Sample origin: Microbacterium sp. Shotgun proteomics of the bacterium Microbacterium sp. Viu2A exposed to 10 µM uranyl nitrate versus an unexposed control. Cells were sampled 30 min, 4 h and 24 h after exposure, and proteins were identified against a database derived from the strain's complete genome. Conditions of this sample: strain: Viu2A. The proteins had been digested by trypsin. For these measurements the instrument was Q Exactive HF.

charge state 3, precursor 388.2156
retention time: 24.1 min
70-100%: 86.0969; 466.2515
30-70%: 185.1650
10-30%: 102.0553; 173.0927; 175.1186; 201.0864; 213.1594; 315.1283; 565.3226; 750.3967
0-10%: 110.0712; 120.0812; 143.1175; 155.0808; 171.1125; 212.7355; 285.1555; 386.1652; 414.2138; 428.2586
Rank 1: IVAENAVPHGR
Assignment confidence: 99%
Modified residues: none | Precursor error: -0.4 ppm | Bond coverage: 5 of 10 | From protein: Homoserine kinase (thrB, A0AAJ5V917) | Protein positions: 96-106 | Order taken from the database: I1-V2, A3-E4, N5-A6, P8-G10
Fragment ions: imm(L/I) = 86.0969, imm(E) = 102.0553, imm(H) = 110.0712, VA-CO internal = 143.1175, VA internal = 171.1125, AE-CO internal = 173.0927, y1 = 175.1186, a2 = 185.1650, AE internal = 201.0864, b2 = 213.1594, NAV internal = 285.1555, AEN internal = 315.1283, AENA internal = 386.1652, y4 = 466.2515, y5 = 565.3226, y7 = 750.3967